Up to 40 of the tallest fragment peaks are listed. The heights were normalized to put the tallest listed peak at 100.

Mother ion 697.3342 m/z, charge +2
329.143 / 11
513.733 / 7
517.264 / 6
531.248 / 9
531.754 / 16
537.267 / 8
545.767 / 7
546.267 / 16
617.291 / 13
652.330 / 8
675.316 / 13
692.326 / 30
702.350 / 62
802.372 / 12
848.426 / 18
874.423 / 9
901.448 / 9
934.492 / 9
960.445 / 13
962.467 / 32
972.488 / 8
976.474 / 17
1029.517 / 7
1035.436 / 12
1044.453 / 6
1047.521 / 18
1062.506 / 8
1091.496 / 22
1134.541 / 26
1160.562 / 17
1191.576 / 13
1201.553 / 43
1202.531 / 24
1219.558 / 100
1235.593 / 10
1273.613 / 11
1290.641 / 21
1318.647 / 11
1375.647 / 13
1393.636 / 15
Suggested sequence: SATSAQRPYQEVG (99%)
Elemental formula: C58H92N18O22
Theoretical neutral mass: 1392.6634 Da
Error: -6.8 ppm
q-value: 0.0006
Measured neutral mass: 1392.654 Da
Order not fixed by the main ion series: S1-A2, P8-Y9
Marked peaks: b4-H2O at 329.143; b10 2+ at 545.767; internal PYQEV at 617.291; y6 at 692.326; b7 at 702.350; y7 at 848.426; b9 at 962.467; y8 at 976.474; y9-H2O at 1029.517; y9 at 1047.521; y10 at 1134.541; a11 at 1191.576; b11-H2O at 1201.553; b11-NH3 at 1202.531; b11 at 1219.558; y11 at 1235.593; a12 at 1290.641; b12 at 1318.647

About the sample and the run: Proteolysis was carried out with trypsin. For these measurements the instrument was timsTOF Pro.